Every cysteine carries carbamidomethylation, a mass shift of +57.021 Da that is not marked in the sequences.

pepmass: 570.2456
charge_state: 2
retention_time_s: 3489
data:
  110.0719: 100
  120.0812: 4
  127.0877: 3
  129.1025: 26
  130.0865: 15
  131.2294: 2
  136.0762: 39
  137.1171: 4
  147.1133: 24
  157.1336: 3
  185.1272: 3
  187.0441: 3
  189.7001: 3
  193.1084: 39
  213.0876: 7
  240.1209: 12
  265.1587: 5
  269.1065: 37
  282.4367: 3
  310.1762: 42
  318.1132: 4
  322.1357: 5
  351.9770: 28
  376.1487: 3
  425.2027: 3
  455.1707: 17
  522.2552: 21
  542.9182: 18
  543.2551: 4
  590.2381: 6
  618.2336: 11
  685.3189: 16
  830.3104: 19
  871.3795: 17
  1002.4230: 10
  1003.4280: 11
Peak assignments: 147.1133 [y1], 310.1762 [y2], 425.2027 [y3], 522.2552 [y4], 685.3189 [y5], 871.3795 [y7], 1002.4230 [y8], 269.1065 [b2], 455.1707 [b4], 618.2336 [b5], 830.3104 [b7], 129.1025 [y1-H2O], 130.0865 [y1-NH3], 322.1357 [b3-H2O], 590.2381 [a5], 213.0876 [internal PD], 318.1132 [internal MAD], 376.1487 [internal DYP], 110.0719 [imm H], 136.0762 [imm Y], 1003.4280 [y8 isotope]
Leading candidate: HMADYPDYK (prob. 0.99)
Modifications: none | Elemental formula: C51H70N12O16S | Theoretical neutral mass: 1138.4753 Da | Error: +1.1 ppm | Cleavages seen: 7 of 8 | Observed mass: 1138.477 Da | Order not fixed by the main ion series: A3-D4

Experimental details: The analysed material came from Homo sapiens. Conditions of this sample: material: cultured cells; method: SILAC triplex (light, medium, heavy), Q Exactive HCD DDA; mixed cell types: embryonic stem cells, embryonic stem cell-derived MSC, bone marrow-derived MSC; extract: nuclear protein fraction; fraction: 3. Cleavage enzyme: trypsin. Fragmentation: HCD.